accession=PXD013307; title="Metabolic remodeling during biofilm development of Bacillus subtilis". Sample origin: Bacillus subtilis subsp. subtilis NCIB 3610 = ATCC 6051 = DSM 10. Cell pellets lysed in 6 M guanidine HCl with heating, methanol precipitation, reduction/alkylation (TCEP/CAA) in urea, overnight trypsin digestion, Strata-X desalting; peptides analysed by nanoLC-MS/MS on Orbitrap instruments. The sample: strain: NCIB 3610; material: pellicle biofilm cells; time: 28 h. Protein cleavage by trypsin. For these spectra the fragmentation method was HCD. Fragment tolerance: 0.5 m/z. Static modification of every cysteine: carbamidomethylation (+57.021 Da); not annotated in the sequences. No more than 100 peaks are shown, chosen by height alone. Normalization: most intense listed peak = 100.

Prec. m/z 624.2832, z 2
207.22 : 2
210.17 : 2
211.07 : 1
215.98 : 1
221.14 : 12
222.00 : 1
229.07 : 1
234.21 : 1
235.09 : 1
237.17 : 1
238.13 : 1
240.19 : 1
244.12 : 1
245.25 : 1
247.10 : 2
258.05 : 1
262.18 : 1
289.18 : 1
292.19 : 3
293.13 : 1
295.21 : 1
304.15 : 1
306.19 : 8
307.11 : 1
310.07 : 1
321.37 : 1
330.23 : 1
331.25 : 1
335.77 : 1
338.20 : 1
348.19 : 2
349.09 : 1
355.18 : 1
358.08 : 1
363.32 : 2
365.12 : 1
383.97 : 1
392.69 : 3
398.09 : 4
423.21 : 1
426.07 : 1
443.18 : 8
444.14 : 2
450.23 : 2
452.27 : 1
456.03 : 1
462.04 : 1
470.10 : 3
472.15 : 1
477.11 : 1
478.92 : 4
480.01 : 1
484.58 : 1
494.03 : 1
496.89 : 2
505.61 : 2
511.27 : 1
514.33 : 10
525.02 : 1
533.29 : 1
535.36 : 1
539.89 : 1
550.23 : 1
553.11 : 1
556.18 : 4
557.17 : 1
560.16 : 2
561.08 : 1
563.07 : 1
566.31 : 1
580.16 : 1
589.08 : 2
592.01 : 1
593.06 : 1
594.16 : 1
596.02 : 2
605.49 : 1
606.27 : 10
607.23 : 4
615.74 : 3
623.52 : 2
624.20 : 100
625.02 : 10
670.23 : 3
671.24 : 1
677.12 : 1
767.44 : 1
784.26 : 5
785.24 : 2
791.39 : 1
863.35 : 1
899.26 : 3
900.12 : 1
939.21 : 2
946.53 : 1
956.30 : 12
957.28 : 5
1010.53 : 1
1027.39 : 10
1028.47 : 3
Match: GYAGDNNLHMR
Estimated confidence: very strong, 99%
Lower-ranked matches: none close
Mods: none
Molecular formula: C51H78N18O17S
Precursor error: +0.4 ppm
Explained intensity: 33%
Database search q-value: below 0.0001
Protein's organism: Bacillus subtilis
Stretches of unproven order: G1-Y2, M10-R11
Peak labels: [(221.14, "b2"), (306.19, "y2"), (335.77, "y5 2+"), (349.09, "b4"), (392.69, "y6 2+"), (426.07, "y3-NH3"), (443.18, "y3"), (444.14, "y3 13C"), (450.23, "y7 2+"), (478.92, "y8 2+"), (514.33, "y9 2+"), (550.23, "a6"), (556.18, "y4"), (557.17, "y4 13C"), (560.16, "b6-H2O"), (670.23, "y5"), (671.24, "y5 13C"), (784.26, "y6"), (785.24, "y6 13C"), (899.26, "y7"), (900.12, "y7 13C"), (956.30, "y8"), (957.28, "y8 13C"), (1027.39, "y9"), (1028.47, "y9 13C")]